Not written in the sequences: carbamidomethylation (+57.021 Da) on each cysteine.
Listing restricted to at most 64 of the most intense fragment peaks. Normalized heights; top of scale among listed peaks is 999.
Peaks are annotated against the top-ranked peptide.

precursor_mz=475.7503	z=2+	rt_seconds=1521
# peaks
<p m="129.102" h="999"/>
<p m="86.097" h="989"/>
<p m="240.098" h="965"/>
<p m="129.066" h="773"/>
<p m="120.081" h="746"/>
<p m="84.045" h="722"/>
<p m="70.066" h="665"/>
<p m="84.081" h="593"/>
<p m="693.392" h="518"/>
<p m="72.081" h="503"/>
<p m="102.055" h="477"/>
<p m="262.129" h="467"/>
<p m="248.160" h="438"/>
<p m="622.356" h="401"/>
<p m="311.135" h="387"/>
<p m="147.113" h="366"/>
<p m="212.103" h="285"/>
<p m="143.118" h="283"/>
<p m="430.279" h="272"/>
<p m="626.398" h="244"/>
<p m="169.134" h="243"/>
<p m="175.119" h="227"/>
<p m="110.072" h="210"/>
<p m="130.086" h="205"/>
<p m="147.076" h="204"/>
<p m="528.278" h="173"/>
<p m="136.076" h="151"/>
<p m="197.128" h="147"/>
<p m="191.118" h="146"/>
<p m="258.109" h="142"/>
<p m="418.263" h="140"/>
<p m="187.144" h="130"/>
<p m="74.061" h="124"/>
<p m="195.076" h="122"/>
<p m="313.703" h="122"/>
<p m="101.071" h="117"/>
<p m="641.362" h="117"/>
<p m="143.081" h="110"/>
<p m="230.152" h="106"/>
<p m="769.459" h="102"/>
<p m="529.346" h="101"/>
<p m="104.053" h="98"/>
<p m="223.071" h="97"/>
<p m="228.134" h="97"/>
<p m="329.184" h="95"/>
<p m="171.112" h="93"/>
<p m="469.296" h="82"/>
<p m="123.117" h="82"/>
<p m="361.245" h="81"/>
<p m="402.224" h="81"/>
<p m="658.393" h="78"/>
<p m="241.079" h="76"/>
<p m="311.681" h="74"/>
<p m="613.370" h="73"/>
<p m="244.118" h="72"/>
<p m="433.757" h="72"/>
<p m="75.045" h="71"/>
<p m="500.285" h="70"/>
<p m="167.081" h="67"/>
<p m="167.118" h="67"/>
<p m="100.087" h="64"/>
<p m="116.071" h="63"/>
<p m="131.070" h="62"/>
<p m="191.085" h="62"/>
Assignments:
mz,ion
74.061,Imm-T
84.045,Imm-E-H2O
84.081,Imm-K-NH3
86.097,Imm-L/I
101.071,Imm-Q
102.055,a1
120.081,Imm-F
129.102,y1-H2O
130.086,y1-NH3
147.113,y1
228.134,int GGL
230.152,y2-H2O
240.098,b2-H2O
241.079,b2-NH3
248.160,y2
258.109,b2
311.135,b3-H2O
311.681,y6(2+)
329.184,int GGLT
361.245,y3
402.224,y8-H2O(2+)
418.263,y4
622.356,y6
693.392,y7
Match: EQAFGGLTK
Probability: 99%
Precursor error: -0.9 ppm | Taxon: Mus musculus | Precursor neutral mass: 949.486 Da

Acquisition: Species of origin: Mus musculus. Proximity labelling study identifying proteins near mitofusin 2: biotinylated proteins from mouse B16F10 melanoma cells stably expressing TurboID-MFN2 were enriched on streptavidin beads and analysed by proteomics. Sample details: strain: B16F10; material: cells; genotype: stable expression of TurboID-MFN2; extract: streptavidin pull-down of biotinylated proteins. The protease here was trypsin. Precursors were fragmented using HCD; instrument: Q Exactive.